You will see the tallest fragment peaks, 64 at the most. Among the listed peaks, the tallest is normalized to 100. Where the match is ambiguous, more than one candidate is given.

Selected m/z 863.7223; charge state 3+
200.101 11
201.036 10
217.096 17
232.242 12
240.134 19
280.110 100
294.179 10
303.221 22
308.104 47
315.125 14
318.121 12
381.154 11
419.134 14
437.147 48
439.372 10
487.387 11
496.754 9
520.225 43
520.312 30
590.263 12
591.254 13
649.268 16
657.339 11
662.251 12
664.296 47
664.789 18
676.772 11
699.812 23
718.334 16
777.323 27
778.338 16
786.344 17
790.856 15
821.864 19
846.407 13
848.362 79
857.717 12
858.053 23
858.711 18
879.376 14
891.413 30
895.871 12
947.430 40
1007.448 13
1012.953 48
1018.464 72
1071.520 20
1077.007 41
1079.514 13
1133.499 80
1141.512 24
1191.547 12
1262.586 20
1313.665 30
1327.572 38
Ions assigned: 520.225 (y4); 649.268 (y5 +E); 777.323 (y6 +Q); 848.362 (y7 +A); 947.430 (y8 +V); 1018.464 (y9 +A); 1133.499 (y10 +D); 1327.572 (y11 +H[Carbamidomethyl]); 664.296 (y11(2+)); 699.812 (y12(2+) +A); 891.413 (y16(2+)); 1012.953 (y18(2+) +NE); 1077.007 (y19(2+) +K); 718.334 (y19(3+)); 1141.512 (y20(2+) +E); 308.104 (b2 +C[Carbamidomethyl]F); 437.147 (b3 +E); 879.376 (b7); 1191.547 (b10 +IQA); 1262.586 (b11 +A); 786.344 (b13(2+) +H[Carbamidomethyl]D); 821.864 (b14(2+) +A); 318.121 (y2-NH3); 790.856 (y14-NH3(2+)); 419.134 (b3-H2O); 662.251 (b5-NH3); 280.110 (a2); 857.717 (precursor-H2O(3+)); 858.053 (precursor-NH3(3+)); 200.101 (int(QA))
Shortlist:
#1 C[Carbamidomethyl]FEKNEAIQAAH[Carbamidomethyl]DAVAQEGQC[Carbamidomethyl]R: 90%
Formula: C105H165N35O38S2
Precursor mass error: -1.8 ppm
Cleavages seen: 14 of 21
Organism: Homo sapiens
Observed mass: 2588.145 Da
Order not shown by the fragments: C1-F2, N5-E6, I8-A10, G19-R22

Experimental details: The biological source of the sample is Homo sapiens. Sample conditions: material: medulla oblongata; clinical group: normal. Proteolytic enzyme: trypsin. The measurements used Q Exactive HF as the mass spectrometer and HCD for fragmentation.